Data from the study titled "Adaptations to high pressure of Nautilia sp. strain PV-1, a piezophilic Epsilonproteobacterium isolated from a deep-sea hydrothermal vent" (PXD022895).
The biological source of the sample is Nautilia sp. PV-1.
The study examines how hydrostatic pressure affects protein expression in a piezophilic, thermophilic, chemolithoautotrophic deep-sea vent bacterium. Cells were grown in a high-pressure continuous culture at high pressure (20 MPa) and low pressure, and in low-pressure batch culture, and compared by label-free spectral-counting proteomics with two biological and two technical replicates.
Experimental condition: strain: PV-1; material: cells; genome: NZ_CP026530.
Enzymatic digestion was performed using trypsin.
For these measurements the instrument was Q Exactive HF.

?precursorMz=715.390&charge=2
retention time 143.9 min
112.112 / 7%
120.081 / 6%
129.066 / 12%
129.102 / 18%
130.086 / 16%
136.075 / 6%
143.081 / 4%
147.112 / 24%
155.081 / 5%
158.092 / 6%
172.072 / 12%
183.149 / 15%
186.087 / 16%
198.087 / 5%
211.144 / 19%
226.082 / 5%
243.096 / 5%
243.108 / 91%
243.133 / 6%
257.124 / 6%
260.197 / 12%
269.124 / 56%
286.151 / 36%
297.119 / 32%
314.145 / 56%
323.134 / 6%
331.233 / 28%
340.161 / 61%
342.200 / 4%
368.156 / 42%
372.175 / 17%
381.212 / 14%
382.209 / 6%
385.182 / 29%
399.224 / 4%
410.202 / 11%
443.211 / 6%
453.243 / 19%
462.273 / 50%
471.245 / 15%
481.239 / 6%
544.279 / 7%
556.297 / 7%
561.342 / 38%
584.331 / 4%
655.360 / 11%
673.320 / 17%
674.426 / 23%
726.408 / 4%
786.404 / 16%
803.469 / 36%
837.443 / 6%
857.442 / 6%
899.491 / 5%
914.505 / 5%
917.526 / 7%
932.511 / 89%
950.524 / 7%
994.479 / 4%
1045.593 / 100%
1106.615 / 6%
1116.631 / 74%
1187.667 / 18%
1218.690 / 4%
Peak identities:
m/z 1045.593: y9
m/z 243.108: b3
m/z 932.511: y8
m/z 1116.631: y10
m/z 314.145: b4
m/z 462.273: y4
m/z 368.156: b5-NH3
m/z 561.342: y5
m/z 803.469: y7
m/z 286.151: a4
m/z 297.119: b4-NH3
m/z 385.182: b5
m/z 331.233: y3
m/z 147.112: y1
m/z 674.426: y6
m/z 1187.667: y11
m/z 129.102: y1-H2O
m/z 372.175: LEE internal
m/z 186.087: NA internal
m/z 130.086: y1-NH3
m/z 471.245: EEIV internal
m/z 172.072: GN internal
m/z 260.197: y2
m/z 129.066: b2
m/z 481.239: b6-NH3
m/z 257.124: NAA internal
m/z 443.211: ALEE internal
m/z 243.133: LE internal
m/z 158.092: NA-CO internal
m/z 914.505: y8-H2O
m/z 226.082: b3-NH3
m/z 143.081: AA internal
m/z 342.200: EIV internal
First choice: AGNAALEEIVMAIK, confident
Modifications: none
Stretches of unproven order: A1-G2